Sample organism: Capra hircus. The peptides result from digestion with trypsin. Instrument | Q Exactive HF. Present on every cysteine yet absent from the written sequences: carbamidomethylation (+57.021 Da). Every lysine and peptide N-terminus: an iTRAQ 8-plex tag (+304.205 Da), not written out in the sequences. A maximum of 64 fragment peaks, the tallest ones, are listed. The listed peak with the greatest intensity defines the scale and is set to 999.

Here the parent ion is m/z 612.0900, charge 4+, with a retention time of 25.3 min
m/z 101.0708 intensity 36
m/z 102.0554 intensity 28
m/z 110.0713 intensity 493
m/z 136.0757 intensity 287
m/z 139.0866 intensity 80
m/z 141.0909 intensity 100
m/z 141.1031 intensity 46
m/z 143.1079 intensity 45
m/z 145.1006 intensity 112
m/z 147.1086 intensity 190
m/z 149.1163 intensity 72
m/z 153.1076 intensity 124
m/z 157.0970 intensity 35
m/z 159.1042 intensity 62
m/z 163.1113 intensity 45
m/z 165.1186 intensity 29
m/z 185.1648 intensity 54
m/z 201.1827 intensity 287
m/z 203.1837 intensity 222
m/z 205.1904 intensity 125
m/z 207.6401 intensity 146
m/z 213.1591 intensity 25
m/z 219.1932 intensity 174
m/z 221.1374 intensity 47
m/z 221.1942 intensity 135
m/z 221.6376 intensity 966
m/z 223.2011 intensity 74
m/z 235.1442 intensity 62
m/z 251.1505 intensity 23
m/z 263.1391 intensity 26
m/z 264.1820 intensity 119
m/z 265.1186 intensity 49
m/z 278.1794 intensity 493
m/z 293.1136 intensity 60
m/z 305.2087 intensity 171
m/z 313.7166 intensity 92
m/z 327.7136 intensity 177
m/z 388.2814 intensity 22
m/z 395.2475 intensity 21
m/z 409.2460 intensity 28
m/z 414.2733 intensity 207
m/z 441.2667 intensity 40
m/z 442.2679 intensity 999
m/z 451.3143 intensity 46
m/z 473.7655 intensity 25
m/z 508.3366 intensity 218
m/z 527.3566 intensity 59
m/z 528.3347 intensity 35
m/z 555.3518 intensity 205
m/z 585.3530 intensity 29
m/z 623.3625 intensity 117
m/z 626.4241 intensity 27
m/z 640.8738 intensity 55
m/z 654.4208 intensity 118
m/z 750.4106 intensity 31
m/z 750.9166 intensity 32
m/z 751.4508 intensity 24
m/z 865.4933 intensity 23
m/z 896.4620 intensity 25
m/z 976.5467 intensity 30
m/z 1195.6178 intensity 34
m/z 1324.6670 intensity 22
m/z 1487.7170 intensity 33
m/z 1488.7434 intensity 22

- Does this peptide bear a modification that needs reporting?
  No reportable modification.

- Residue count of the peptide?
  A total of 13 residues.

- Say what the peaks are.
  451.31 -> y1 | 508.34 -> y2 | 623.36 -> y3 | 528.33 -> y4 2+ | 585.35 -> y5 2+ | 750.41 -> y8 2+ | 896.46 -> y10 2+ | 442.27 -> b1 | 221.64 -> b1 2+ | 555.35 -> b2 | 278.18 -> b2 2+ | 654.42 -> b3 | 327.71 -> b3 2+ | 409.25 -> b4 2+ | 473.77 -> b5 2+ | 640.87 -> y6-NH3 2+ | 414.27 -> a1 | 527.36 -> a2 | 626.42 -> a3 | 185.16 -> internal-LV-CO | 213.16 -> internal-LV | 235.14 -> internal-VY-CO | 263.14 -> internal-VY | 265.12 -> internal-YE-CO | 293.11 -> internal-YE | 101.07 -> Imm-Q | 102.06 -> Imm-E | 110.07 -> Imm-H | 136.08 -> Imm-Y | 305.21 -> intact tag | 750.92 -> y8 2+ 13C

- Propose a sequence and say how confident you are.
  HLVYESDQNKDGK
Reliability: 0.99